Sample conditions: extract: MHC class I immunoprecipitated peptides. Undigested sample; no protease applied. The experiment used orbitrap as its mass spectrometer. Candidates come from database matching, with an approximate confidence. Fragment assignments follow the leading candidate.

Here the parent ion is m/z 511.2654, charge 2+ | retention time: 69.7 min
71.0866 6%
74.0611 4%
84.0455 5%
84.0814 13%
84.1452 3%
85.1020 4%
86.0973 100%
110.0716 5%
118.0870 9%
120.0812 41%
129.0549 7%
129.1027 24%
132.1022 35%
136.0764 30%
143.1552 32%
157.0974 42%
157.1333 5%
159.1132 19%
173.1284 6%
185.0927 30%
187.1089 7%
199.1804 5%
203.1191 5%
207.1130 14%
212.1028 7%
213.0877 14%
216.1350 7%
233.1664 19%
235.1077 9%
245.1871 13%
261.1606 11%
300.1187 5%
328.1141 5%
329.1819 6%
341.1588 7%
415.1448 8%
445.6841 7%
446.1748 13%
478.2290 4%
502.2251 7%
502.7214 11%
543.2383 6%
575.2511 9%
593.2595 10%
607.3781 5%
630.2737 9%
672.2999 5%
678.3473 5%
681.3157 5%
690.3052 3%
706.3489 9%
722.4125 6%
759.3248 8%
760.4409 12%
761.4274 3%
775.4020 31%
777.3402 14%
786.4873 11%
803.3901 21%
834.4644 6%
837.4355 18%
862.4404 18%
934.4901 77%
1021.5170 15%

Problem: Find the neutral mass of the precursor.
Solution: Computed: 1020.516 Da. Method: (m/z − 1.00728) × 2.

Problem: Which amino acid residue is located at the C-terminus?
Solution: Leucine or isoleucine [L/I].

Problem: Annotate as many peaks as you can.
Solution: 84.0814 [imm. K-NH3]; 86.0973 [imm. L/I]; 120.0812 [imm. F]; 132.1022 [y(1)]; 157.0974 [a(2)]; 185.0927 [b(2)]; 213.0877 [PD internal]; 216.1350 [SK internal]; 233.1664 [FL-CO internal]; 245.1871 [y(2)]; 261.1606 [FL internal]; 300.1187 [b(3)]; 328.1141 [PDD internal]; 415.1448 [b(4)]; 478.2290 [DSKF internal]; 543.2383 [PDDSK internal]; 607.3781 [y(5)]; 630.2737 [b(6)]; 690.3052 [PDDSKF internal]; 722.4125 [y(6)]; 759.3248 [b(7)-H2O]; 777.3402 [b(7)]; 837.4355 [y(7)]; 934.4901 [y(8)]; 1021.5170 [p]

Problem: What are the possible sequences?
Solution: {"SPDDSKFLL": 0.99}

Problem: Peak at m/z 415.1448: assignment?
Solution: m/z 415.1448 is identified as b(4), representing the first 4 residues (SPDD), charge 1+.

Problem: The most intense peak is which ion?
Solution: Identity of m/z 86.0973: imm. L/I - the immonium ion of leucine or isoleucine.

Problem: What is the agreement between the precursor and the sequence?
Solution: +3.4 ppm, based on a calculated m/z of 511.2637.

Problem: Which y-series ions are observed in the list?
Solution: y1, y2, y5, y6, y7 and y8.